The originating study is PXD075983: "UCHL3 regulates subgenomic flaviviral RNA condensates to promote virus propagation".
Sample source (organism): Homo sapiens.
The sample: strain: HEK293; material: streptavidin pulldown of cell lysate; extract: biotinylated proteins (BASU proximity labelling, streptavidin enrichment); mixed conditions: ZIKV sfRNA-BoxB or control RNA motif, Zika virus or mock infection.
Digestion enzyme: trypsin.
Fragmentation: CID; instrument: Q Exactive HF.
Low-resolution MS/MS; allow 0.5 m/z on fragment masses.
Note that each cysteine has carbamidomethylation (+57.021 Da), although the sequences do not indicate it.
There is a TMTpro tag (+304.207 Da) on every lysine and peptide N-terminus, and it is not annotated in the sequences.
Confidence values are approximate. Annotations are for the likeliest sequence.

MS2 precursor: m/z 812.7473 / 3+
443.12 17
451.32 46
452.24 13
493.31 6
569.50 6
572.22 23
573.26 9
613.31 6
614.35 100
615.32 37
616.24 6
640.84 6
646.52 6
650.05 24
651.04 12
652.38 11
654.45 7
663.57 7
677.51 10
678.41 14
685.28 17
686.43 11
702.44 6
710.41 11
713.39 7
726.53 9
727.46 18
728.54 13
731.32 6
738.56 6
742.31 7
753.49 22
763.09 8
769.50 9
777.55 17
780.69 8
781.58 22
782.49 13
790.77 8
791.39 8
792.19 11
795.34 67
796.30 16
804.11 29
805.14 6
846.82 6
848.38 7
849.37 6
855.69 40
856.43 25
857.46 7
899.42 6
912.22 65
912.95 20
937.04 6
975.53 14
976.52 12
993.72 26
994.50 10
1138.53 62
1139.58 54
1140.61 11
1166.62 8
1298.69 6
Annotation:
y1	451.32
y1+i	452.24
y5^2	493.31
y2	614.35
y2+i	615.32
y8-18^2	640.84
y8^2	650.05
b3	652.38
y3-17	710.41
b9^2	726.53
y3	727.46
y9^2	731.32
b10^2	790.77
b11^2	855.69
y4	856.43
y4+i	857.46
b12^2	912.22
b5	975.53
b13^2	993.72
b6	1138.53
b6+i	1139.58
y8	1298.69
Best hit: ALYCYYPDTEEIYK
Conf.: secure, 99%
Molecular formula: C101[13C]14H168N18[15N]4O33S | Error: -0.6 ppm | Cleavages seen: 8 of 13 | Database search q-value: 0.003 | Source protein: Calmodulin-regulated spectrin-associated protein 1 (CAMSAP1, Q5T5Y3) | Protein positions: 1525-1538